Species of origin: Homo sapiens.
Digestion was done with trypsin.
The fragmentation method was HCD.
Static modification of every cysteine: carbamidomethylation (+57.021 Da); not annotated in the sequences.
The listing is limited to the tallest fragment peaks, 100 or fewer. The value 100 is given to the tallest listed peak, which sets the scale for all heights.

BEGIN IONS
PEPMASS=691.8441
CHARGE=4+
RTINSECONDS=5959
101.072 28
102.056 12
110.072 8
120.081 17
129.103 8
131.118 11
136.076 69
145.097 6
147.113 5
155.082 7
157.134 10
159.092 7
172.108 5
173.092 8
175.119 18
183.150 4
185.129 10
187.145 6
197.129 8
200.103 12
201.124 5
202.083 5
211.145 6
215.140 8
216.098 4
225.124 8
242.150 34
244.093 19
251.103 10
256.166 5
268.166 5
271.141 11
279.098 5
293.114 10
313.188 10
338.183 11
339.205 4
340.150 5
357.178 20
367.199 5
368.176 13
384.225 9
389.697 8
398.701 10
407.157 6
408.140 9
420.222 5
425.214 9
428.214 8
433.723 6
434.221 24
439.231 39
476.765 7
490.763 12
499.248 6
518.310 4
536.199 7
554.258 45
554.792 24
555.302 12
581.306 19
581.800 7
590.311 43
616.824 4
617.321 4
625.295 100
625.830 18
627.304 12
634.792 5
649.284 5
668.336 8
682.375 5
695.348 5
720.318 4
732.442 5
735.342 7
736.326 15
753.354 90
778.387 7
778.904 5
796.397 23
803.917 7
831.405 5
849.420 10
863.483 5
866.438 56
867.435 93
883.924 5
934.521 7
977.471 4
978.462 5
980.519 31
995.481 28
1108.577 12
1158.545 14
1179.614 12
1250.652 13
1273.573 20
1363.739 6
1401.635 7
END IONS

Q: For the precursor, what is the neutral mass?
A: 2763.347 Da, obtained as 4 × (m/z − 1.00728).

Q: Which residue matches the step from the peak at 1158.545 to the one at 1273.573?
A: The gap equals 115.028 and corresponds to aspartate (D), which has a residue mass of 115.027.

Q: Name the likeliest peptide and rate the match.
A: ATASHLSQALQAALQDYELQADTYR
Confidence: 99%

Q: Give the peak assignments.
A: 175.119 (y(1)), 338.183 (y(2)), 439.231 (y(3)), 554.258 (y(4)), 625.295 (y(5)), 753.354 (y(6)), 866.438 (y(7)), 433.723 (y(7)^2), 995.481 (y(8)), 1158.545 (y(9)), 1273.573 (y(10)), 1401.635 (y(11)), 173.092 (b(2)), 581.306 (b(6)), 668.336 (b(7)), 796.397 (b(8)), 398.701 (b(8)^2), 867.435 (b(9)), 434.221 (b(9)^2), 980.519 (b(10)), 490.763 (b(10)^2), 1108.577 (b(11)), 554.792 (b(11)^2), 1179.614 (b(12)), 590.311 (b(12)^2), 1250.652 (b(13)), 625.830 (b(13)^2), 1363.739 (b(14)), 682.375 (b(14)^2), 803.917 (b(16)^2), 735.342 (y(6)-H2O), 736.326 (y(6)-NH3), 368.176 (y(6)-H2O^2), 977.471 (y(8)-H2O), 978.462 (y(8)-NH3), 883.924 (y(15)-H2O^2), 155.082 (b(2)-H2O), 778.387 (b(8)-H2O), 389.697 (b(8)-H2O^2), 849.420 (b(9)-H2O), 425.214 (b(9)-H2O^2), 581.800 (b(12)-NH3^2), 616.824 (b(13)-H2O^2), 617.321 (b(13)-NH3^2), 145.097 (a(2)), 157.134 (AL-CO internal), 172.108 (QA-CO internal), 185.129 (AL internal), 200.103 (QA internal), 201.124 (LS internal), 216.098 (SQ internal), 242.150 (LQ internal), 244.093 (QD internal), 251.103 (DY-CO internal), 256.166 (AAL internal), 271.141 (QAA internal), 279.098 (DY internal), 293.114 (YE internal), 313.188 (QAL internal), 357.178 (LQD internal), 384.225 (ALQA internal), 407.157 (QDY internal), 408.140 (DYE internal), 428.214 (ALQD internal), 536.199 (QDYE internal), 101.072 (imm. Q), 102.056 (imm. E), 110.072 (imm. H), 136.076 (imm. Y)

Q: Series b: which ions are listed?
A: b2, b6, b7, b8, b9, b10, b11, b12, b13, b14 and b16.

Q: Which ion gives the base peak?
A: Identity of m/z 625.295: y(5) - the last 5 residues (ADTYR), charge 1+.

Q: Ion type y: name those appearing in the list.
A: y1, y2, y3, y4, y5, y6, y7, y8, y9, y10 and y11.